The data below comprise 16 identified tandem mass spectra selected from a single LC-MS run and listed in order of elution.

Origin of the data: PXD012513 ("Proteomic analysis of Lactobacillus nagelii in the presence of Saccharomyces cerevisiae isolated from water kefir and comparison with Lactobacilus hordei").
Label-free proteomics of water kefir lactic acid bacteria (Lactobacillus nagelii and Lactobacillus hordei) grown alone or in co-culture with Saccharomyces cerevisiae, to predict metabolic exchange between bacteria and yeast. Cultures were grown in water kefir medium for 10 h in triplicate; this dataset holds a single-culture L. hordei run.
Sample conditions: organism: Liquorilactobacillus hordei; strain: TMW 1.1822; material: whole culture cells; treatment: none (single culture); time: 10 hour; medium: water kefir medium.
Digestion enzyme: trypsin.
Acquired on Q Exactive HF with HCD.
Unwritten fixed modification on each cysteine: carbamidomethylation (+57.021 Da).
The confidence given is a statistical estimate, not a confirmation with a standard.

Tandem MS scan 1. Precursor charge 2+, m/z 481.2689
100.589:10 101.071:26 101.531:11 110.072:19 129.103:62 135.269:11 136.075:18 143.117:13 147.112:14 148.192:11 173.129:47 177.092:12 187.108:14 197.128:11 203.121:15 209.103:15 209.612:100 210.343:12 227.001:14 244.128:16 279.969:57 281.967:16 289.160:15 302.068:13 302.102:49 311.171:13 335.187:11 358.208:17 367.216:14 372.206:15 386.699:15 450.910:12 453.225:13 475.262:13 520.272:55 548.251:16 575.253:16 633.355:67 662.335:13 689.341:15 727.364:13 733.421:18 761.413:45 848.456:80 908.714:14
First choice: LSQINASTK (99%)
Precursor mass error: -0.8 ppm | Neutral mass: 960.523 Da | Residues the ladder does not order: L1-S2, N5-T8
Matched peaks:
  101.071 Q immonium
  129.103 y1-H2O
  147.112 y1
  173.129 a2
  311.171 b3-H2O
  372.206 y7-H2O²⁺
  520.272 y5
  633.355 y6
  761.413 y7

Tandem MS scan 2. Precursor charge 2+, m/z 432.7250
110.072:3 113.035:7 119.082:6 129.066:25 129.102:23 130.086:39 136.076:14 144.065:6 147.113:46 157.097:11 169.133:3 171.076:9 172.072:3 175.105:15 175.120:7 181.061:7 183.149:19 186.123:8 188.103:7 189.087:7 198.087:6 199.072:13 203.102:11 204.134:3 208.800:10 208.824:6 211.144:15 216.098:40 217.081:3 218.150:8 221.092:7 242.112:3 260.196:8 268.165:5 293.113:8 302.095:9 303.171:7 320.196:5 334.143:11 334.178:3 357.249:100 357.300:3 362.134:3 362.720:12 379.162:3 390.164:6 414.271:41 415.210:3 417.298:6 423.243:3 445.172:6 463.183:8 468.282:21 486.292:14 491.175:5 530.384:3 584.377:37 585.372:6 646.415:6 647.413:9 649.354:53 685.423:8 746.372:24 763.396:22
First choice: TNYEPIK (99%)
Precursor mass error: -4.0 ppm | Neutral mass: 863.435 Da | Residues the ladder does not order: none
Matched peaks:
  129.102 y1-H2O
  130.086 y1-NH3
  136.076 Y immonium
  147.113 y1
  183.149 int. PI-CO
  188.103 a2
  198.087 b2-H2O
  199.072 b2-NH3
  211.144 int. PI
  216.098 b2
  260.196 y2
  293.113 int. YE
  357.249 y3
  362.134 b3-NH3
  379.162 b3
  390.164 int. YEP
  468.282 y4-H2O
  486.292 y4
  491.175 b4-NH3
  649.354 y5
  746.372 y6-NH3
  763.396 y6

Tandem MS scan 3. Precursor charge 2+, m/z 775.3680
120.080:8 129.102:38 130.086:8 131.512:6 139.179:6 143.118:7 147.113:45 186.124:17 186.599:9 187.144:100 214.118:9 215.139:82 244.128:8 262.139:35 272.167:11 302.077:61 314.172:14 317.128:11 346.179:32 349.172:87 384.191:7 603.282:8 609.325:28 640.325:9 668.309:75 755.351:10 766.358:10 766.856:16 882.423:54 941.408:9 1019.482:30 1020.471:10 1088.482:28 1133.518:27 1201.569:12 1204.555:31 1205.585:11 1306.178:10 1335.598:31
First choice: TIMANHSGEFISDK (99%)
Precursor mass error: -1.8 ppm | Neutral mass: 1548.721 Da | Residues the ladder does not order: T1-I2, G8-E9
Matched peaks:
  120.080 F immonium
  129.102 y1-H2O
  130.086 y1-NH3
  147.113 y1
  187.144 a2
  215.139 b2
  244.128 y2-H2O
  262.139 y2
  317.128 int. MAN
  346.179 b3
  349.172 y3
  609.325 y5
  640.325 a6
  668.309 b6
  755.351 b7
  766.358 p-H2O²⁺
  766.856 p-NH3²⁺
  882.423 y8
  941.408 b9
  1019.482 y9
  1088.482 b10
  1133.518 y10
  1201.569 b11
  1204.555 y11
  1335.598 y12

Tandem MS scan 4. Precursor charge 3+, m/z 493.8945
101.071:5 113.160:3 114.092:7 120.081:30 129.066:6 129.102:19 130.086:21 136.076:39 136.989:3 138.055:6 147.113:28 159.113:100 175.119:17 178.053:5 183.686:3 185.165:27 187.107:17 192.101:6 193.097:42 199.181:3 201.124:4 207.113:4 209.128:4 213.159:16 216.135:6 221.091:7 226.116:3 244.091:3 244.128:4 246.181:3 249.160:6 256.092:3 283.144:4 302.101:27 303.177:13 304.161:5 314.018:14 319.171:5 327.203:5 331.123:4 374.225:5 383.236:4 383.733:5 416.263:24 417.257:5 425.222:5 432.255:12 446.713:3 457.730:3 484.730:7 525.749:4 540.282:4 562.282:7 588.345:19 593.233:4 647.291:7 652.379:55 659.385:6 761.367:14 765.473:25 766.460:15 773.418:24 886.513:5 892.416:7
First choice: SVGADSAMAQHFMK (99%)
Precursor mass error: -2.0 ppm | Neutral mass: 1478.662 Da | Residues the ladder does not order: S1-V2, A4-D5, S6-A7, A9-Q10, F12-M13
Matched peaks:
  101.071 Q immonium
  120.081 F immonium
  129.102 y1-H2O
  130.086 y1-NH3
  147.113 y1
  159.113 a2
  187.107 b2
  216.135 a3
  226.116 b3-H2O
  244.091 int. GAD
  244.128 b3
  331.123 int. GADS
  425.222 y3
  446.713 y7²⁺
  525.749 y9²⁺
  562.282 y4
  647.291 y12²⁺
  761.367 y6
  892.416 y7

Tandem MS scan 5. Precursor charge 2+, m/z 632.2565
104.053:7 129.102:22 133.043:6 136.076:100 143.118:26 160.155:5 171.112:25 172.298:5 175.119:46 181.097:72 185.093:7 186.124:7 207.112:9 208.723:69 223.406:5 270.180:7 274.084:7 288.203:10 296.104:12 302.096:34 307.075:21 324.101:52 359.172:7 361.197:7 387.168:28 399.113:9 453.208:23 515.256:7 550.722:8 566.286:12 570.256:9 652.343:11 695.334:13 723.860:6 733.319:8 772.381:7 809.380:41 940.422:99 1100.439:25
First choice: YCMNEIYDR (90%)
Precursor mass error: -6.0 ppm | Neutral mass: 1262.498 Da | Residues the ladder does not order: Y7-D8
Matched peaks:
  104.053 M immonium
  133.043 C(cam) immonium
  136.076 Y immonium
  175.119 y1
  296.104 a2
  324.101 b2
  453.208 y3
  550.722 y8²⁺
  566.286 y4
  695.334 y5
  809.380 y6
  940.422 y7
  1100.439 y8

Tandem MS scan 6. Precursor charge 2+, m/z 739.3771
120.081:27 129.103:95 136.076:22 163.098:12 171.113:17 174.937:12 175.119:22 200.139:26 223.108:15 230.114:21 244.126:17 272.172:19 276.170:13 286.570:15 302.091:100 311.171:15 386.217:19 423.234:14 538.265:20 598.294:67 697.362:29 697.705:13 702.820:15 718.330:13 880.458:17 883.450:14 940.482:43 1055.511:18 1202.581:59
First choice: KFFDGSVVPDNPR (99%)
Precursor mass error: +2.4 ppm | Neutral mass: 1476.740 Da | Residues the ladder does not order: K1-F2, G5-V7, P9-D10
Matched peaks:
  120.081 F immonium
  175.119 y1
  272.172 y2
  276.170 b2
  386.217 y3
  423.234 b3
  538.265 b4
  598.294 y5
  697.362 y6
  880.458 b8
  940.482 y9
  1055.511 y10
  1202.581 y11

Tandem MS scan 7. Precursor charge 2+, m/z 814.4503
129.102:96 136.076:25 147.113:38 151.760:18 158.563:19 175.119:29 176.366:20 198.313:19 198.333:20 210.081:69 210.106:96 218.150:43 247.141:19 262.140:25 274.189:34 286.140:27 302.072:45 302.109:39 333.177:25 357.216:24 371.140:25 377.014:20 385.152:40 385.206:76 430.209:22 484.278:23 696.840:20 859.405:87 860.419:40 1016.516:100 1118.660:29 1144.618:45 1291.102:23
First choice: IGDVVKGEVLAVDDAK (90%)
Precursor mass error: +2.0 ppm | Neutral mass: 1626.886 Da | Residues the ladder does not order: I1-D3, G7-D13
Matched peaks:
  129.102 y1-H2O
  147.113 y1
  218.150 y2
  286.140 b3
  333.177 y3
  357.216 a4
  385.206 b4
  484.278 b5
  1016.516 y10
  1144.618 y11

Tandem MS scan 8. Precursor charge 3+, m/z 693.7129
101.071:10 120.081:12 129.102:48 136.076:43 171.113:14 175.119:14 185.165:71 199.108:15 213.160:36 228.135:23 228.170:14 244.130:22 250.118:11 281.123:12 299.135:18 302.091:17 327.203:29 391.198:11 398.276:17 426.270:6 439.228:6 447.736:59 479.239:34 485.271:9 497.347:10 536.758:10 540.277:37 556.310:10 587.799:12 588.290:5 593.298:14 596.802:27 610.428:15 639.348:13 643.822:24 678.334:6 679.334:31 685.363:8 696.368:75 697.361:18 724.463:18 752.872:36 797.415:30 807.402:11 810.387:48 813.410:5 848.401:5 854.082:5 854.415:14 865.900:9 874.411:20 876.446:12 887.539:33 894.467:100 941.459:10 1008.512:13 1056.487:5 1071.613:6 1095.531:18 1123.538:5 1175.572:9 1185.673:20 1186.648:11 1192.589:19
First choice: VKAVVLNYPSNPTGVTYTR (99%)
Precursor mass error: +0.4 ppm | Neutral mass: 2078.117 Da | Residues the ladder does not order: V1-K2, A3-V4, Y17-T18
Matched peaks:
  136.076 Y immonium
  171.113 int. AV
  175.119 y1
  185.165 int. VL-CO
  199.108 int. PT
  213.160 int. VL
  228.135 int. LN
  228.170 b2
  281.123 int. PSN-H2O
  299.135 int. PSN
  327.203 int. VLN
  391.198 int. LNY
  398.276 b4
  426.270 int. VVLN
  439.228 y3
  447.736 y8²⁺
  497.347 b5
  540.277 y4
  587.799 y11-H2O²⁺
  588.290 y11-NH3²⁺
  596.802 y11²⁺
  610.428 b6
  639.348 y5
  678.334 y12²⁺
  679.334 y6-NH3
  696.368 y6
  724.463 b7
  797.415 y7
  876.446 y8-H2O
  887.539 b8
  894.467 y8
  1008.512 y9
  1071.613 b10
  1095.531 y10
  1175.572 y11-NH3
  1185.673 b11
  1192.589 y11

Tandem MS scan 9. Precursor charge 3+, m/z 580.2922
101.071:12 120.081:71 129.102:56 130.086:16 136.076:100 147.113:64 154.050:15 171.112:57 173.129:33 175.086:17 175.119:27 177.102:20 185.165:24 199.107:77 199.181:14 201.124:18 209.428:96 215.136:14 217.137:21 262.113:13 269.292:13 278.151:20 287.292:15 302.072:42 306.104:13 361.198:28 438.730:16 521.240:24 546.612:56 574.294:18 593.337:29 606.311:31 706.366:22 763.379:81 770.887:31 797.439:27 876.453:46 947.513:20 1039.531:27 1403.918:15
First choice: TPESLTAYLNKDQMK (99%)
Precursor mass error: -3.4 ppm | Neutral mass: 1737.855 Da | Residues the ladder does not order: S4-L5, T6-A7, N10-K11, D12-Q13
Matched peaks:
  101.071 Q immonium
  129.102 y1-H2O
  130.086 y1-NH3
  136.076 Y immonium
  147.113 y1
  171.112 a2
  173.129 int. SL-CO
  199.107 b2
  201.124 int. SL
  278.151 y2
  438.730 y7²⁺
  521.240 y4
  546.612 y14³⁺
  574.294 p-H2O³⁺
  606.311 y10²⁺
  706.366 y12²⁺
  763.379 y6
  770.887 y13²⁺
  876.453 y7
  1039.531 y8

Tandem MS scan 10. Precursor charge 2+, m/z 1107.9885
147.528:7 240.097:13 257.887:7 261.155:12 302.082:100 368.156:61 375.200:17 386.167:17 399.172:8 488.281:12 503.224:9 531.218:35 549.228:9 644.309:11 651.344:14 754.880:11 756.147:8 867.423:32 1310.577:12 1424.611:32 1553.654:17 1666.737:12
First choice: EQQYLENDGDGVSEYLNNK (99%)
Precursor mass error: -4.0 ppm | Neutral mass: 2213.962 Da | Residues the ladder does not order: E1-Q3, D8-V12, S13-E14, N18-K19
Matched peaks:
  240.097 b2-H2O
  261.155 y2
  368.156 b3-H2O
  375.200 y3
  386.167 b3
  488.281 y4
  531.218 b4-H2O
  549.228 b4
  644.309 b5-H2O
  651.344 y5
  867.423 y7
  1310.577 y12
  1424.611 y13
  1553.654 y14
  1666.737 y15

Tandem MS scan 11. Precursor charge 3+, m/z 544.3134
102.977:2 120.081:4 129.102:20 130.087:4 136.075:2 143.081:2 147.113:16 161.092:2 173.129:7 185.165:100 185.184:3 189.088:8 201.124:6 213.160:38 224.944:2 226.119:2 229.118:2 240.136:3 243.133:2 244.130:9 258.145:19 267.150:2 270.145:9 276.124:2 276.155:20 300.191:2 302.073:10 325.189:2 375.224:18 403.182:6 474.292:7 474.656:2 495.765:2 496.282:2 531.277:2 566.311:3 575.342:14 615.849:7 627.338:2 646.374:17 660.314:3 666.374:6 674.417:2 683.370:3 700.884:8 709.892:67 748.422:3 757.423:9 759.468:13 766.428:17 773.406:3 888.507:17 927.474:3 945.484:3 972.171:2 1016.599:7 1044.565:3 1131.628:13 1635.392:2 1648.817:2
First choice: VLSTVDKELATVVEK (99%)
Precursor mass error: -0.3 ppm | Neutral mass: 1629.918 Da | Residues the ladder does not order: none
Matched peaks:
  129.102 y1-H2O
  130.087 y1-NH3
  147.113 y1
  161.092 int. ST-CO
  173.129 int. LS-CO
  185.165 a2
  189.088 int. ST
  201.124 int. LS
  213.160 b2
  229.118 int. VE
  243.133 int. EL
  244.130 int. DK
  258.145 y2-H2O
  276.155 y2
  300.191 b3
  375.224 y3
  403.182 int. STVD
  474.292 y4
  566.311 y10²⁺
  575.342 y5
  615.849 y11²⁺
  646.374 y6
  666.374 y12²⁺
  700.884 y13-H2O²⁺
  709.892 y13²⁺
  757.423 y14-H2O²⁺
  759.468 y7
  766.428 y14²⁺
  888.507 y8
  1016.599 y9
  1131.628 y10

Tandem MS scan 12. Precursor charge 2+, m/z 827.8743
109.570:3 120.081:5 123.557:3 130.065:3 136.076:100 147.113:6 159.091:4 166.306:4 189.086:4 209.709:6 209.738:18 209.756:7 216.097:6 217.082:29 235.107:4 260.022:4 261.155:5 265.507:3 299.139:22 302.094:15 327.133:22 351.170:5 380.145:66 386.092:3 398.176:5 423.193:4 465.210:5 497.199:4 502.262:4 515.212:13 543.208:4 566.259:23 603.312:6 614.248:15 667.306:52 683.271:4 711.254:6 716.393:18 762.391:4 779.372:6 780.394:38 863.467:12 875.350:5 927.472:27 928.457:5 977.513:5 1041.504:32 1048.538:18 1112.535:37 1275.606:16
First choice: TDYYANFLTTNM[Oxidation]GK (99%)
Precursor mass error: -0.3 ppm | Neutral mass: 1653.734 Da | Residues the ladder does not order: T1-D2, M12-G13
Matched peaks:
  120.081 F immonium
  136.076 Y immonium
  147.113 y1
  189.086 a2
  216.097 int. TN
  217.082 b2
  235.107 int. YA
  299.139 int. YY-CO
  327.133 int. YY
  351.170 y3
  380.145 b3
  465.210 y4
  502.262 y5-CH4SO
  515.212 a4
  543.208 b4
  566.259 y5
  603.312 y6-CH4SO
  614.248 b5
  667.306 y6
  711.254 b6-NH3
  716.393 y7-CH4SO
  762.391 y7-H2O
  780.394 y7
  863.467 y8-CH4SO
  875.350 b7
  927.472 y8
  1041.504 y9
  1048.538 y10-CH4SO
  1112.535 y10
  1275.606 y11

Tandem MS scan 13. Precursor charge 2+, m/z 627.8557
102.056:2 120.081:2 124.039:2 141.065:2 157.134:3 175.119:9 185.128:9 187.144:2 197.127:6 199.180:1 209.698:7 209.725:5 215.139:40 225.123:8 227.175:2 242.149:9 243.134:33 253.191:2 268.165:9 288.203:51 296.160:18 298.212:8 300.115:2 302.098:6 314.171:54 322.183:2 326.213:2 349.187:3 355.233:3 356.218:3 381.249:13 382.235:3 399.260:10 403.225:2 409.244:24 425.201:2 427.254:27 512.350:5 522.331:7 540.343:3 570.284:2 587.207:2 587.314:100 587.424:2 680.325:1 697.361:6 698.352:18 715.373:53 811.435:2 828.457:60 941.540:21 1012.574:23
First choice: ELALLQPSDIR (99%)
Precursor mass error: -0.9 ppm | Neutral mass: 1253.697 Da | Residues the ladder does not order: E1-L2, P7-D9
Matched peaks:
  102.056 a1
  157.134 int. LA-CO
  175.119 y1
  185.128 int. LA
  199.180 int. LL-CO
  215.139 a2
  225.123 b2-H2O
  227.175 int. LL
  242.149 int. LQ
  243.134 b2
  288.203 y2
  296.160 b3-H2O
  298.212 int. LAL
  314.171 b3
  349.187 y6-H2O²⁺
  355.233 int. LLQ
  399.260 a4
  409.244 b4-H2O
  427.254 b4
  522.331 b5-H2O
  540.343 b5
  570.284 y5-NH3
  587.314 y5
  697.361 y6-H2O
  698.352 y6-NH3
  715.373 y6
  811.435 y7-NH3
  828.457 y7
  941.540 y8
  1012.574 y9

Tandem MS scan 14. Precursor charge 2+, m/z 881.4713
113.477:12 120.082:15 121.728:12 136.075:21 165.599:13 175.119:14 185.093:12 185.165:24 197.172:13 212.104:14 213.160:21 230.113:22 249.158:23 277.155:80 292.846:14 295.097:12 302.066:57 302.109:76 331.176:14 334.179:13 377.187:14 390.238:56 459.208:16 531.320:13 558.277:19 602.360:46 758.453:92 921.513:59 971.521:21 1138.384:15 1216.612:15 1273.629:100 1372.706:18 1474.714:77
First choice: YLIVGGGMAADQAVAGIR (90%)
Precursor mass error: +2.1 ppm | Neutral mass: 1760.928 Da | Residues the ladder does not order: Y1-L2, G6-M8, A9-G16
Matched peaks:
  136.075 Y immonium
  175.119 y1
  185.165 int. IV-CO
  213.160 int. IV
  249.158 a2
  277.155 b2
  390.238 b3
  971.521 y10
  1216.612 y13
  1273.629 y14
  1372.706 y15
  1474.714 b16

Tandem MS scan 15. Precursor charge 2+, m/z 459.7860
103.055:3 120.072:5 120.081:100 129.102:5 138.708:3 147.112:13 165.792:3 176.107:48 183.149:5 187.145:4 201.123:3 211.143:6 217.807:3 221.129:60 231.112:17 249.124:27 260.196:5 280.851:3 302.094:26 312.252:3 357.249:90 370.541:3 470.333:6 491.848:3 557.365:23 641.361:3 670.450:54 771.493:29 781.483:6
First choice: FTLSIPLK (99%)
Precursor mass error: -1.3 ppm | Neutral mass: 917.557 Da | Residues the ladder does not order: none
Matched peaks:
  120.081 F immonium
  129.102 y1-H2O
  147.112 y1
  183.149 int. IP-CO
  201.123 int. LS
  211.143 int. IP
  221.129 a2
  231.112 b2-H2O
  249.124 b2
  260.196 y2
  357.249 y3
  470.333 y4
  557.365 y5
  641.361 b6-H2O
  670.450 y6
  771.493 y7

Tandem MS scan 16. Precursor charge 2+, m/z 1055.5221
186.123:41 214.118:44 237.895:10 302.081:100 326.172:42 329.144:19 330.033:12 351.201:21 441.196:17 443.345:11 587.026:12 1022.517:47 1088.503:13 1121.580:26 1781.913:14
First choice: NVDPIDTSFVTVDENIFGK (90%)
Precursor mass error: +1.4 ppm | Neutral mass: 2109.030 Da | Residues the ladder does not order: N1-V2, P4-F9, T11-I16, F17-K19
Matched peaks:
  186.123 a2
  214.118 b2
  326.172 int. DPI
  329.144 b3
  351.201 y3
  441.196 int. DPID
  1022.517 y9
  1121.580 y10
  1781.913 y16